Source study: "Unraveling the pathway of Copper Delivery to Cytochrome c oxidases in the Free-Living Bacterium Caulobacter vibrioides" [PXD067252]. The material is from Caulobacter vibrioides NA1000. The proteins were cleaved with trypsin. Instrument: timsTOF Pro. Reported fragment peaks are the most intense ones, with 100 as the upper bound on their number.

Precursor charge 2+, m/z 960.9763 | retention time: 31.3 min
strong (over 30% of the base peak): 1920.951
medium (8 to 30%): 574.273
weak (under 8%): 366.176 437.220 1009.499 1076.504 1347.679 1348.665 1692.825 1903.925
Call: DIHAHPELGFQEVETAK, good, 90%
Modifications: none; Molecular formula: C85H129N23O28; Calculated monoisotopic mass: 1919.9377 Da; Precursor error: +0.2 ppm; Backbone bonds with an ion: 4 of 16; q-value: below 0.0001; Protein match: N-acyl-L-amino acid amidohydrolase (CCNA_02900, A0A0H3CBR1); Residues: 49-65
What each peak is: 1347.68 [y12] | 1692.83 [y15] | 366.18 [b3] | 437.22 [b4] | 574.27 [b5] | 1920.95 [parent]